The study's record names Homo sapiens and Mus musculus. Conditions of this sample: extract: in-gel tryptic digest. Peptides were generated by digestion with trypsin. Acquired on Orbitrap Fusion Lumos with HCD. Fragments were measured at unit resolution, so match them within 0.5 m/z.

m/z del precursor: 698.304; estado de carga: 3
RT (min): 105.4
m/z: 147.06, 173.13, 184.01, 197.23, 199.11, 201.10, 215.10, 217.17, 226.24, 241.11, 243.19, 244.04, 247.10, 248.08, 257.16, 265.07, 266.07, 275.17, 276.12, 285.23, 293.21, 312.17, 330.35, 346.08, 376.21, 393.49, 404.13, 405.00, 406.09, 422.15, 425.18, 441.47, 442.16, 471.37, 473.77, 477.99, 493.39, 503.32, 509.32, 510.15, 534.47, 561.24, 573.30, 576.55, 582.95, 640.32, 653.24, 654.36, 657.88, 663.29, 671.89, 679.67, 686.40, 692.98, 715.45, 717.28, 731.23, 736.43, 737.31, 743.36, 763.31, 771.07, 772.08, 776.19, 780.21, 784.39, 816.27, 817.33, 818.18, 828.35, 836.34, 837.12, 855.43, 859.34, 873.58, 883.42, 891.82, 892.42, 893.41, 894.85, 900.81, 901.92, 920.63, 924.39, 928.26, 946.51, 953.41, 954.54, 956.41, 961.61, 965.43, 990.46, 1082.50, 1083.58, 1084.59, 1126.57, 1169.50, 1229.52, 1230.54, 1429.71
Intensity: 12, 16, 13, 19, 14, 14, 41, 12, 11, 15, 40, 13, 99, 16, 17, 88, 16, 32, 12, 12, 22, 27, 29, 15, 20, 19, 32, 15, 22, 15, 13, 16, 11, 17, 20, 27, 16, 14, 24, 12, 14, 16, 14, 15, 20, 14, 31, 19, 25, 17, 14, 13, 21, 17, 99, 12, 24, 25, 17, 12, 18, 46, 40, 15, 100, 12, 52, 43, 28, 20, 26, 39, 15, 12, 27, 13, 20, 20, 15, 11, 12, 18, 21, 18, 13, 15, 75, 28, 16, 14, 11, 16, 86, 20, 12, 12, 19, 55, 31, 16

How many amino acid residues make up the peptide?
Residues: 15.

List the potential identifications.
EYELESLFEHYC(nem)YSR
Reliability: 0.99

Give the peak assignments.
a2 265.07
b2-H2O 275.17
b2 293.21
b3-H2O 404.13
b3 422.15
y3 425.18
y4 653.24
y9^2+ 671.89
y10^2+ 715.45
y11^2+ 780.21
y5 816.27
y12^2+ 836.34
y13^2+ 900.81
y6 953.41
y6 isotope 954.54
y7 1082.50
y7 isotope 1083.58
y8 1229.52
y8 isotope 1230.54
y10 1429.71

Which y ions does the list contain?
y3, y4, y5, y6, y7, y8, y9, y10, y11, y12 and y13.

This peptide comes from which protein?
Xaa-Pro dipeptidase (PEPD, P12955, Homo sapiens), residues 219 to 233.

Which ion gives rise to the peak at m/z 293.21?
You are looking at b2 at m/z 293.21, which corresponds to the first 2 residues (EY), charge 1+.